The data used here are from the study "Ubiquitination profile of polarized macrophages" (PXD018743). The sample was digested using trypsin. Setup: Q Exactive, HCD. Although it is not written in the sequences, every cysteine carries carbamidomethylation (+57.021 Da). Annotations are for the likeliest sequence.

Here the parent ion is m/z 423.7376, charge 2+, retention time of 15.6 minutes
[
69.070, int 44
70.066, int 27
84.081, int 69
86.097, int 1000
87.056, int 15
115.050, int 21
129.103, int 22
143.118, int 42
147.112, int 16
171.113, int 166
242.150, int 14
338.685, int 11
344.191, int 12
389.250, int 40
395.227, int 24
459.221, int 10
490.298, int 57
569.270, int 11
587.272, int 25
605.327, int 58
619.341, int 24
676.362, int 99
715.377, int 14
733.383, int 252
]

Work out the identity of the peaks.
147.112  y1 +K
389.250  y2 +K(+114.04)
490.298  y3 +T
605.327  y4 +D
676.362  y5 +A
338.685  y5^2+
733.383  y6 +G
171.113  b2 +IG
242.150  b3 +A
129.103  y1-H2O
715.377  y6-H2O
143.118  a2
344.191  internal-TK(+114.04)
459.221  internal-DTK(+114.04)
84.081  imm K-NH3
86.097  imm L/I

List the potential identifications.
IGADTK(+114.04)K [very strong, 99%]